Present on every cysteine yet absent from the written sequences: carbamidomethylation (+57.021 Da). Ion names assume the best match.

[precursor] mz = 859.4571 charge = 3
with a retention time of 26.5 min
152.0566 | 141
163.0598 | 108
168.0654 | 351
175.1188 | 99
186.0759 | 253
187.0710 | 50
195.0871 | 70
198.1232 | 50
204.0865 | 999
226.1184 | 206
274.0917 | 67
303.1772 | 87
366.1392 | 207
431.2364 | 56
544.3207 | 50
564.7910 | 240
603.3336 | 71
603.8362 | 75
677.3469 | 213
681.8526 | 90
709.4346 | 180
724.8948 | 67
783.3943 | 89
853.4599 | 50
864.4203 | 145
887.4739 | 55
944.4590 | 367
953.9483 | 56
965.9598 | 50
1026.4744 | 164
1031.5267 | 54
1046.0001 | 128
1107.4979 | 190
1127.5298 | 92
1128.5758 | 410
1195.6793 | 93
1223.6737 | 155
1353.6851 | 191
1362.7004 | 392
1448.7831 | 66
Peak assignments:
mz,ion
175.1188,y1 +R
303.1772,y2 +Q
431.2364,y3 +Q
544.3207,y4 +I
887.4739,y7 +SQQ
1031.5267,y9 +GS
1128.5758,y10 +P
564.7910,y10++
1353.6851,y12 +PQ
677.3469,y12++
709.4346,b6
1223.6737,b12
1448.7831,b14 +PQ
724.8948,b14++
603.3336,b12-H2O++
1195.6793,a12
853.4599,precursor-H2O+++
603.8362,b12-H2O++ M+1
Candidate: QRPTLLPATGSTPQPGSSQQIQQR
Confidence: strong
Mods: none
Theoretical neutral mass: 2575.3467 Da
Error: +1.1 ppm
Cleavages seen: 9 of 23
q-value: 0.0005
Residues whose order the peaks leave open: Q1-L6, P7-T12, P13-Q14, G16-S17, S18-Q20

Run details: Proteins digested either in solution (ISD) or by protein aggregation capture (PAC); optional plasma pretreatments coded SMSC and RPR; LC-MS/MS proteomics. The proteins were cleaved with trypsin. Fragmentation mode: HCD.